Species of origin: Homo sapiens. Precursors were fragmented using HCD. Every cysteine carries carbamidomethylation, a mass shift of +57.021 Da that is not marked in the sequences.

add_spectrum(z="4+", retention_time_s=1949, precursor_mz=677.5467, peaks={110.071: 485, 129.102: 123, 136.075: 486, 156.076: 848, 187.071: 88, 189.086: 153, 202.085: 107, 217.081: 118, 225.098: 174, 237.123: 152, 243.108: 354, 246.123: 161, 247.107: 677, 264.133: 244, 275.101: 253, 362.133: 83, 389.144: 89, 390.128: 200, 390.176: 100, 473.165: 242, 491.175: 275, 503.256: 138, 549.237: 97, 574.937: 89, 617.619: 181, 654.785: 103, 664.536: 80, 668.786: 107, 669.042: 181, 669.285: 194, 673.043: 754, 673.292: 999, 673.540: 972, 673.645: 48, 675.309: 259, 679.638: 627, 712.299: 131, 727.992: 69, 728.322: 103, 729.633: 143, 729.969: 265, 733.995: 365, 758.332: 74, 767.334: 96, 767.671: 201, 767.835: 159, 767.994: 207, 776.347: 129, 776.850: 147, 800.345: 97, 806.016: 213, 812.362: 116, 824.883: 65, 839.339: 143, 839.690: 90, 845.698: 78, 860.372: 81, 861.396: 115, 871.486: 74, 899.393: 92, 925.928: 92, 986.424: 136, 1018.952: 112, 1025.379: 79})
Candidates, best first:
1) QYDTYGEEGLKDGHQSSHGDIFSH (0.99)
PTMs: none
Chemical formula: C116H163N33O43
Matched intensity: 74%
Protein: DnaJ homolog subfamily B member 11 (DNAJB11, Q9UBS4)
Location: 85-108
Precursor neutral mass: 2706.158 Da
Peak identities: 156.076 = y(1); 243.108 = y(2); 390.176 = y(3); 503.256 = y(4); 675.309 = y(6); 812.362 = y(7); 899.393 = y(8); 986.424 = y(9); 654.785 = y(12)++; 712.299 = y(13)++; 776.347 = y(14)++; 861.396 = y(16)++; 925.928 = y(17)++; 617.619 = y(17)+++; 1018.952 = y(19)++; 679.638 = y(19)+++; 733.995 = y(20)+++; 767.671 = y(21)+++; 806.016 = y(22)+++; 860.372 = y(23)+++; 225.098 = y(2)-H2O; 549.237 = y(10)-NH3++; 767.334 = y(14)-H2O++; 767.835 = y(14)-NH3++; 275.101 = b(2)-NH3; 389.144 = b(3)-H2O; 390.128 = b(3)-NH3; 491.175 = b(4)-NH3; 1025.379 = b(9)-H2O; 264.133 = a(2); 673.043 = prec-H2O++++; 673.292 = prec-NH3++++; 187.071 = int(GE); 189.086 = int(DT-CO); 217.081 = int(DT); 110.071 = Imm-H; 136.075 = Imm-Y; 673.540 = prec-NH3++++ isotope; 776.850 = y(14)++ isotope